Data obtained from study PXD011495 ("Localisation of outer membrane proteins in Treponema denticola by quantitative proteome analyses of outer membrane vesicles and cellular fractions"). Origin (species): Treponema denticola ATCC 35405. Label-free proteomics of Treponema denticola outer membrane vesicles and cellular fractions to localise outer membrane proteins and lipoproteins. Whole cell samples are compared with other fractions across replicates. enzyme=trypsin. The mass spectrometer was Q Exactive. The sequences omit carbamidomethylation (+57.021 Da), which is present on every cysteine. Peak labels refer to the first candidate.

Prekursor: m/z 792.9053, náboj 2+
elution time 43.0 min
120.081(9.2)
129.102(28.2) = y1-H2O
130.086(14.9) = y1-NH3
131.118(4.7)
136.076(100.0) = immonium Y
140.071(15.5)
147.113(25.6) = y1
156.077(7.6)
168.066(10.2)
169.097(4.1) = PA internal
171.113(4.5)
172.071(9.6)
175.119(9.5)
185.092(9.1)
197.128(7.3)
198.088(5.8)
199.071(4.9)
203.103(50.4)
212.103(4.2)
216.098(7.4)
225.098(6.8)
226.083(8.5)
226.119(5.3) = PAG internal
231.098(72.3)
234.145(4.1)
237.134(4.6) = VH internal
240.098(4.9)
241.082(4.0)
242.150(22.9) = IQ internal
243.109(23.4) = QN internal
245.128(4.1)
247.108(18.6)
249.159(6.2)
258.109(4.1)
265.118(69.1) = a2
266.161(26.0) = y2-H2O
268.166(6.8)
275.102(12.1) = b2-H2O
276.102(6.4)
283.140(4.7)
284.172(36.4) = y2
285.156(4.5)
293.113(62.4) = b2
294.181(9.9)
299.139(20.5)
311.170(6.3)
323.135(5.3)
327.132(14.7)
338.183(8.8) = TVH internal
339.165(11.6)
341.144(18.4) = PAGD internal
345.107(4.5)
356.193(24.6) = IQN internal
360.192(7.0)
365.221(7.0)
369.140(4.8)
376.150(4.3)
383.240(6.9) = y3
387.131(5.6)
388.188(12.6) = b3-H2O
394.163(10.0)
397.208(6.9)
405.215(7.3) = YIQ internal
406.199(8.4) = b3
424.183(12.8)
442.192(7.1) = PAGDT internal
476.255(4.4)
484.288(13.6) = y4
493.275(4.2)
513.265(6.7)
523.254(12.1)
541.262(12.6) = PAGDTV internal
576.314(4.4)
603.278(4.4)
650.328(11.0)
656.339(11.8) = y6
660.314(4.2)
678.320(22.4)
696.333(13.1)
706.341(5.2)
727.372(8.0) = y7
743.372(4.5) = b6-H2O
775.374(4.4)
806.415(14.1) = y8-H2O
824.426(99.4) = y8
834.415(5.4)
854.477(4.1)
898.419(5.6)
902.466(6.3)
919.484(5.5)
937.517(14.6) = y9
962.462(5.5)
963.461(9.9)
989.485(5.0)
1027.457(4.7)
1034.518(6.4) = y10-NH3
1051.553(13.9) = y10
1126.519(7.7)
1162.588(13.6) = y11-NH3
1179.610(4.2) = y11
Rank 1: EYIQNLPAGDTVHK
Confidence: 99%
Calculated mass: 1583.7944 Da
Precursor error: +1.1 ppm
Explained intensity: 55%
Protein: Conserved domain protein (TDE_2737, Q73J39)
Position in protein: 62-75
Species: Treponema denticola
Measured neutral mass: 1583.796 Da
Residues the ladder does not order: E1-Y2, G9-D10